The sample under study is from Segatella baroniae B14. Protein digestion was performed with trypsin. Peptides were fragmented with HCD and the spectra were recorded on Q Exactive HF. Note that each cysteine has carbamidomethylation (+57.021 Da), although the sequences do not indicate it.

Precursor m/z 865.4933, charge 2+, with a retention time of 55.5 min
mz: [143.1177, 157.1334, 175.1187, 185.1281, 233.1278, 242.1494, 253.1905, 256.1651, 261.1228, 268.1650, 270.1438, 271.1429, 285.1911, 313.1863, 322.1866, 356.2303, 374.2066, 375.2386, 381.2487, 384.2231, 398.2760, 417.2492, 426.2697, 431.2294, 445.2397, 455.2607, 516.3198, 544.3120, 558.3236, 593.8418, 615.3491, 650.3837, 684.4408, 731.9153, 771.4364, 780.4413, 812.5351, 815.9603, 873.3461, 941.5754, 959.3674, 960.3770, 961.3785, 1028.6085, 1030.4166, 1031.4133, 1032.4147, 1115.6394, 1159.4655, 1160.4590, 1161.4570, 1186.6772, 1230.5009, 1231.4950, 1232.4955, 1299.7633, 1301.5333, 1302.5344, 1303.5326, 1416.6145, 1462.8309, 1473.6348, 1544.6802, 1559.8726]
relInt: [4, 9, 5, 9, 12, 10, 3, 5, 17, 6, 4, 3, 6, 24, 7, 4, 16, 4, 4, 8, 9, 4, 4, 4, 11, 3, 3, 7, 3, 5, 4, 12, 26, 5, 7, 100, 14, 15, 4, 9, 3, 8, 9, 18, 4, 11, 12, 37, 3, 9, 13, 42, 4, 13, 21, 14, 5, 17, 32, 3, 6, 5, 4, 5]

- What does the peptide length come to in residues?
  The peptide is 16 residues long.

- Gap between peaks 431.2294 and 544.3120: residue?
  That is a gap of 113.0826, so it matches leucine or isoleucine (L/I) (residue mass 113.0841).

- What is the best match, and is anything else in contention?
  VAPYLASSEKPIVTVR [confident, 99%]

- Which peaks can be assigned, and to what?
  143.1177,a(2)
157.1334,internal LA-CO
175.1187,y(1)
185.1281,internal LA
233.1278,internal PY-CO
261.1228,internal PY
268.1650,b(3)
374.2066,internal PYL
375.2386,y(3)
431.2294,b(4)
516.3198,a(5)
544.3120,b(5)
558.3236,y(10)^2
593.8418,y(11)^2
615.3491,b(6)
650.3837,y(12)^2
684.4408,y(6)
731.9153,y(13)^2
771.4364,y(14)-H2O^2
780.4413,y(14)^2
812.5351,y(7)
815.9603,y(15)^2
941.5754,y(8)
1028.6085,y(9)
1115.6394,y(10)
1186.6772,y(11)
1299.7633,y(12)
1462.8309,y(13)
1559.8726,y(14)

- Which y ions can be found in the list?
  y1, y3, y6, y7, y8, y9, y10, y11, y12, y13, y14 and y15.

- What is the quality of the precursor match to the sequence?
  Theoretical m/z = 865.4960, thus error = -3.1 ppm.

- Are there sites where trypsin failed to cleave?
  None.

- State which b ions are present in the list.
  b3, b4, b5 and b6.